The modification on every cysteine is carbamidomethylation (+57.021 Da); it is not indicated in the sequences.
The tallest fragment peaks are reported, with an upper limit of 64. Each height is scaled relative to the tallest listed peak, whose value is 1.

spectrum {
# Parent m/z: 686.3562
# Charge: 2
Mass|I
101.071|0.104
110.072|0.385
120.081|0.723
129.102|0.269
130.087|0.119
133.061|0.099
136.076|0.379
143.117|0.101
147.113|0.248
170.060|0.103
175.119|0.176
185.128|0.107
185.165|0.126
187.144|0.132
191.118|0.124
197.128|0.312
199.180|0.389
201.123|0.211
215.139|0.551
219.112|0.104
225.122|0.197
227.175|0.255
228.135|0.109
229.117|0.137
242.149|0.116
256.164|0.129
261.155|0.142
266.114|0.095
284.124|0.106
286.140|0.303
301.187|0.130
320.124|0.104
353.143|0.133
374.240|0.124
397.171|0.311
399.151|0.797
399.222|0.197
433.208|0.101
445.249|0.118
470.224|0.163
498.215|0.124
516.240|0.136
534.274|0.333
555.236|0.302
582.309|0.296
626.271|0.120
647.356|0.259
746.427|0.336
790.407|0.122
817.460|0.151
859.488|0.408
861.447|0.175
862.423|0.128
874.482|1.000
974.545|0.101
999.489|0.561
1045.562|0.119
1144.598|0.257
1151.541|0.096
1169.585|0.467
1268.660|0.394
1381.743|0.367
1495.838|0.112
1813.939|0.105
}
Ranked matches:
* [Gln->pyro-Glu]-QTADVGAVICNIK (high, 99%)
Calculated mass: 1370.6864 Da | Intensity explained: 34% | Backbone bonds with an ion: 9 of 12 | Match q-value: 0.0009 | Neutral mass: 1370.698 Da | Stretches of unproven order: Q1-A3, N11-I12
Annotation: Q immonium = 101.071; y1-H2O = 129.102; y1-NH3 = 130.087; y1 = 147.113; internal VGA = 228.135; b3-H2O = 266.114; b3 = 284.124; internal ADV = 286.140; y3 = 374.240; b4 = 399.151; a5 = 470.224; b5 = 498.215; y4 = 534.274; b6 = 555.236; b7 = 626.271; y5 = 647.356; y6 = 746.427; y7 = 817.460; y8 = 874.482

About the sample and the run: organism=Arabidopsis thaliana. Conditions of this sample: strain: Col-0; material: root; treatment: biotin 150 µM, 1 h; extract: streptavidin pull-down of biotinylated proteins. Proteolysis: trypsin. The mass spectrometer was Q Exactive HF. Fragments with a clear isotope pattern were recalculated as singly charged ions.